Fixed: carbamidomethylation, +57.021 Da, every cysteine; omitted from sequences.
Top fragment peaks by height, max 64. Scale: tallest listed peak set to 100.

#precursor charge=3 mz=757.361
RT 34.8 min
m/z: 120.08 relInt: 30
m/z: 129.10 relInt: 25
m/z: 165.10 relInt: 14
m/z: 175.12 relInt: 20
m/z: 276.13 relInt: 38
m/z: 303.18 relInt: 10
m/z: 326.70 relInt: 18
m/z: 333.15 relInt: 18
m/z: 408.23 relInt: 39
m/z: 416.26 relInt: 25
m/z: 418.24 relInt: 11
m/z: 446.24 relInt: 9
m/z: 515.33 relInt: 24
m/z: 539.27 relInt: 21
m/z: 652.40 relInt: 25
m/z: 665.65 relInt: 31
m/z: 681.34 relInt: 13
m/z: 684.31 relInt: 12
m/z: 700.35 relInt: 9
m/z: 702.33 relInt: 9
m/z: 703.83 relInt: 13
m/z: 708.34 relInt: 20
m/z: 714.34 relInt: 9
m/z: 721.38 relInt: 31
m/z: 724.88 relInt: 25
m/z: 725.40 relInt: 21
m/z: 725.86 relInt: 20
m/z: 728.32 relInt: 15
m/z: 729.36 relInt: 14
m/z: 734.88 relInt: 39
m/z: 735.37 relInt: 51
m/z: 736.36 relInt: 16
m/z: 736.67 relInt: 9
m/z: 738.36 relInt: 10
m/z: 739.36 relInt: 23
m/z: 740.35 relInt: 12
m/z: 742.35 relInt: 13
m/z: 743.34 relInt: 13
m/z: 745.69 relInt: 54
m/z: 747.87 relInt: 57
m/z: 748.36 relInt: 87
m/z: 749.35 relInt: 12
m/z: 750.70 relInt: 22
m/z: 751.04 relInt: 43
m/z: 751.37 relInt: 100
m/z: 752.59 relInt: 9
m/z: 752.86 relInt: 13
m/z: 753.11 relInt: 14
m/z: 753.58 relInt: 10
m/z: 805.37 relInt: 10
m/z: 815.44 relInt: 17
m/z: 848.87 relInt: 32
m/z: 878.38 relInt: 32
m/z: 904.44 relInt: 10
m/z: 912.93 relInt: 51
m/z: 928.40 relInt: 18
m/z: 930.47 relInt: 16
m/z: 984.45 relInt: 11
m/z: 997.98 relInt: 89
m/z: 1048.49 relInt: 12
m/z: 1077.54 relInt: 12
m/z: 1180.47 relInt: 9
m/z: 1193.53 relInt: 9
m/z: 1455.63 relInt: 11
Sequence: FQGIKSNECEFDYHVLQR - confident, 99%
Mods: only the fixed ones; Chemical formula: C100H148N28O31S; Calculated monoisotopic mass: 2269.0586 Da; Measured neutral mass: 2269.061 Da; Stretches of unproven order: S6-E8, C9-E10
Fragment annotation:
- 120.08: Imm-F
- 175.12: y1
- 276.13: b2
- 303.18: y2
- 326.70: y5^2+
- 333.15: b3
- 408.23: y6^2+
- 416.26: y3
- 418.24: a4
- 446.24: b4
- 515.33: y4
- 539.27: y8^2+
- 652.40: y5
- 665.65: y16^3+
- 708.34: y17^3+
- 728.32: b12^2+
- 751.37: precursor-18^3+
- 815.44: y6
- 848.87: y13^2+
- 878.38: b14^2+
- 904.44: b8
- 912.93: y14^2+
- 930.47: y7
- 984.45: b16^2+
- 997.98: y16^2+
- 1048.49: b17^2+
- 1077.54: y8
- 1193.53: b10
- 1455.63: b12

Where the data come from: The sample: run type: standard. Method used for fragmentation: HCD. Source: synthetic peptides.